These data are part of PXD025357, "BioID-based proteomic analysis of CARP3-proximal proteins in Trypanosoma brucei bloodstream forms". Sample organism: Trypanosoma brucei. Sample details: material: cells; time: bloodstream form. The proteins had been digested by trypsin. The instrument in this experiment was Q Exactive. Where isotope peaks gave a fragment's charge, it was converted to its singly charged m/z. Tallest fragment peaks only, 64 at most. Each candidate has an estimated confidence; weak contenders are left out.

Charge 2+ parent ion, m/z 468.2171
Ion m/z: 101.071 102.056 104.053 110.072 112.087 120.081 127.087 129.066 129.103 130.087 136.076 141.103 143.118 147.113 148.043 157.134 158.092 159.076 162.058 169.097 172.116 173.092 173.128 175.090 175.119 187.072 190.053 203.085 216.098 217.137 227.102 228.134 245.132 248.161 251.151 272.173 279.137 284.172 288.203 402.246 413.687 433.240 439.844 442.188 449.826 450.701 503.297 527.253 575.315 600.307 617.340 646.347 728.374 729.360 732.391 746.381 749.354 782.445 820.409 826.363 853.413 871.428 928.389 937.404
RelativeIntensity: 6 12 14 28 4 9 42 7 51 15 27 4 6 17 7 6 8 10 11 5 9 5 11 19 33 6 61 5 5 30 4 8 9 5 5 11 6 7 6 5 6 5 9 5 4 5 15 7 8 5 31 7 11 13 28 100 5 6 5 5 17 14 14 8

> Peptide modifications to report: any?
Yes, this peptide has acetylation on the N-terminus and oxidation on M1.

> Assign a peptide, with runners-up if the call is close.
#1 (+42.01)-M(+15.99)ENTNLR (firm, 99%)

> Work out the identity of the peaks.
102.056 → imm. E
104.053 → imm. M
112.087 → imm. R-NH3
158.092 → y1-NH3
162.058 → a1
175.119 → y1
190.053 → b1
288.203 → y2
402.246 → y3
503.297 → y4
600.307 → y5-NH3
617.340 → y5
728.374 → y6-H2O
729.360 → y6-NH3
746.381 → y6

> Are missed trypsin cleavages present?
Missed sites: 0.

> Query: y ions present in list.
y1, y2, y3, y4, y5 and y6.